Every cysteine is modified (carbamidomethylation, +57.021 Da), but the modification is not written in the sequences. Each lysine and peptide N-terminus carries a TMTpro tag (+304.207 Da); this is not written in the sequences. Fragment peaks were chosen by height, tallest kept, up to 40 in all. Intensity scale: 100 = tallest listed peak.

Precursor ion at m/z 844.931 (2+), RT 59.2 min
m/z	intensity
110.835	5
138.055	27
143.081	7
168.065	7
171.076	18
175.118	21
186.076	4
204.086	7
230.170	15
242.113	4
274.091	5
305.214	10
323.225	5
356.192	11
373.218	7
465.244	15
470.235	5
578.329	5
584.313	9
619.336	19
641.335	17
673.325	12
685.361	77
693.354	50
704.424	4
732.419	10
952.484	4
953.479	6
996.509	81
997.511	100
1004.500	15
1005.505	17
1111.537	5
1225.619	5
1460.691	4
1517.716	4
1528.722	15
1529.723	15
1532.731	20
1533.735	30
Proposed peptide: CLDPVDTPNPTR (high, 99%)
Modifications: only the fixed ones | Formula: C65[13C]7H118N18[15N]2O24S | Calculated monoisotopic mass: 1687.8524 Da | Explained intensity: 61% | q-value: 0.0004 | Taxon: Homo sapiens | Precursor neutral mass: 1687.847 Da | Order not fixed by the main ion series: P4-D6, P8-N9, P10-T11
Assigned peaks:
175.12,y1
373.22,y3
584.31,y5
685.36,y6
996.51,y9
1111.54,y10
465.24,b1
578.33,b2
693.35,b3
1004.50,b6
356.19,y3-NH3
470.24,y4-NH3
305.21,tag ion
997.51,y9 iso1
1005.51,b6 iso1

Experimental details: This sample is of Homo sapiens origin. The proteins had been digested by trypsin. Spectra were recorded on Orbitrap Exploris 480 using HCD fragmentation.